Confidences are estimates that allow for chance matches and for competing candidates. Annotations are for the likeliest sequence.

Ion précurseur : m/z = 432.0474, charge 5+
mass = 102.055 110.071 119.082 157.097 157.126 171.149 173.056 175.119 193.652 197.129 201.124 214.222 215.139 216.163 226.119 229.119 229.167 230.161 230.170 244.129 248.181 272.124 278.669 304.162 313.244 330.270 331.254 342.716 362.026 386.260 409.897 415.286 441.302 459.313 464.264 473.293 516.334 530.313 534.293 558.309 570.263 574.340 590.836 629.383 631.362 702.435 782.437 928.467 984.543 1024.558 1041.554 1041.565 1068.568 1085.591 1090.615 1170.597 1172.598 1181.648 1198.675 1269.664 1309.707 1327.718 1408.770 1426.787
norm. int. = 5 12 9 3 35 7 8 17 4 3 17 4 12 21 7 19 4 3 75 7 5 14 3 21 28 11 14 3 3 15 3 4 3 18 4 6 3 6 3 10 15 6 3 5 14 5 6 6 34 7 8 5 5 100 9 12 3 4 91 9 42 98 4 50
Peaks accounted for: y1 +R (175.119), y2 +E (304.162), y4 +HE (570.263), y5 2+ +K[TMT6plex] (464.264), y6 +G (984.543), y7 +T (1085.591), y8 +I (1198.675), y9 +E (1327.718), y10 +V (1426.787), b2 +TK[TMT6plex] (459.313), b2 2+ (230.161), b3 +D (574.340), b4 +G (631.362), y7-NH3 (1068.568), y7-H2O 2+ (534.293), y8-NH3 (1181.648), y8-H2O 2+ (590.836), y9-H2O (1309.707), y10-H2O (1408.770), b2-H2O (441.302), b3-H2O 2+ (278.669), int(GV) (157.097), int(DG) (173.056), int(IT-H2O) (197.129), int(VE-CO) (201.124), int(IT) (215.139), int(VE) (229.119), int(DGV) (272.124), int(GK[TMT6plex]) (415.286), int(K[TMT6plex]D) (473.293), int(TGK[TMT6plex]) (516.334), int(K[TMT6plex]DG) (530.313), int(K[TMT6plex]DGV) (629.383), E immonium (102.055), H immonium (110.071), tag ion (230.170)
What it could be:
#1 TK[TMT6plex]DGVVEITGK[TMT6plex]HEER 99%
Modified residues: a TMT 6/10/11-plex tag on K2 and a TMT 6/10/11-plex tag on K11; Chemical formula: C87[13C]8H160N24[15N]2O30; Monoisotopic mass: 2155.2003 Da; Cleavages seen: 12 of 14; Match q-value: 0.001; Protein: Heat shock protein beta-1 (HSPB1, P04792); Protein positions: 113-127; Protein's organism: Homo sapiens; Precursor neutral mass: 2155.201 Da

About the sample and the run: Species of origin: Homo sapiens. Sample conditions: material: esophageal biopsy; multiplexed: Barrett's esophagus, paired adjacent normal and non-Barrett's control biopsies. The protein sample was treated with trypsin for digestion. Spectrometer: Q Exactive HF-X. Charge deconvolution was applied to those fragments whose charge was readable.